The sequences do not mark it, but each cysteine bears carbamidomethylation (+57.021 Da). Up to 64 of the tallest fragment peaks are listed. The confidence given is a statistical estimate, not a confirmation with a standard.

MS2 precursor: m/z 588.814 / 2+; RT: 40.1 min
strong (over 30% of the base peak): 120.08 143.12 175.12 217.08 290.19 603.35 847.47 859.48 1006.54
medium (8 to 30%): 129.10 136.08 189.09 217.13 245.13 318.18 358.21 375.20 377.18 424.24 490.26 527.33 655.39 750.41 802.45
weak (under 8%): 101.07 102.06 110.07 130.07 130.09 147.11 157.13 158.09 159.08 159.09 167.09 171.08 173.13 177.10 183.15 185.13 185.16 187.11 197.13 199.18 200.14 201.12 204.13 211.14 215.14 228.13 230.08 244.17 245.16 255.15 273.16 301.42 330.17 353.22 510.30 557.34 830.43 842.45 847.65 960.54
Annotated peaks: 175.12 [y(1)]; 377.18 [y(3)]; 490.26 [y(4)]; 603.35 [y(5)]; 750.41 [y(6)]; 847.47 [y(7)]; 424.24 [y(7)^2]; 217.08 [b(2)]; 158.09 [y(1)-NH3]; 830.43 [y(7)-NH3]; 189.09 [a(2)]; 173.13 [internal IS-CO]; 183.15 [internal IP-CO]; 201.12 [internal IS]; 211.14 [internal IP]; 217.13 [internal PF-CO]; 245.13 [internal PF]; 358.21 [internal IPF]; 102.06 [imm E]; 120.08 [imm F]
Peptide call: SEIPFLISDR (prob. 99%)
Formula: C53H85N13O17
Monoisotopic mass: 1175.6186 Da
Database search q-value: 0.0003
Source protein: Desmoglein 2 (DSG2, A0A3Q2ICB7)
Protein positions: 629-638

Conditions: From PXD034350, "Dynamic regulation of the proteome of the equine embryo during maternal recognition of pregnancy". This sample is of Equus caballus origin. Sample conditions: material: embryo (conceptus). The sample was digested using trypsin. Instrument: Q Exactive HF, HCD.